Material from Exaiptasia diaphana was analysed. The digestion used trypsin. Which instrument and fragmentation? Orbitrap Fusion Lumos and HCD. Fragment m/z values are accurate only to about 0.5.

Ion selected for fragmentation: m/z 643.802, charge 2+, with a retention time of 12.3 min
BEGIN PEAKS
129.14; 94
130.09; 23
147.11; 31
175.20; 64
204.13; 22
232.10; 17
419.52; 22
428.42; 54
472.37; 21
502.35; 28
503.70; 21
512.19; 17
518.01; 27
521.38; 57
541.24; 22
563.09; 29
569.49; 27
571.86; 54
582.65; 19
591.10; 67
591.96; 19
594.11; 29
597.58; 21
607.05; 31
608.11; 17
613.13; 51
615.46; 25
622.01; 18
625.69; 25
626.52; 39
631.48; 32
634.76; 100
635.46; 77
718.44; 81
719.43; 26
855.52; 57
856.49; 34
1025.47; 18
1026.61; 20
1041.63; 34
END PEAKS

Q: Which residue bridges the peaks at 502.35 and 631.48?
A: They sit 129.13 apart, and that matches glutamate (E) (residue mass 129.04).

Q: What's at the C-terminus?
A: Arginine, i.e. R.

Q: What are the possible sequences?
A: GSTGEHSEVIDR 0.99

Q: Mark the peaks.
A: 175.20 (y1) | 419.52 (y7-H2O 2+) | 428.42 (y7 2+) | 502.35 (y4) | 521.38 (y9 2+) | 563.09 (y10-H2O 2+) | 571.86 (y10 2+) | 615.46 (y11 2+) | 631.48 (y5) | 634.76 (parent-H2O 2+) | 718.44 (y6) | 719.43 (y6 isotope) | 855.52 (y7) | 856.49 (y7 isotope) | 1041.63 (y9)

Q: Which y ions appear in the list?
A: y1, y4, y5, y6, y7, y9, y10 and y11.

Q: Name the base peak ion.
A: m/z 634.76: parent-H2O 2+, the whole peptide after loss of water.

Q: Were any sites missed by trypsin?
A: No.

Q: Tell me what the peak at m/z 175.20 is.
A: The ion observed at m/z 175.20 is y1. It represents the last residue (R), charge 1+.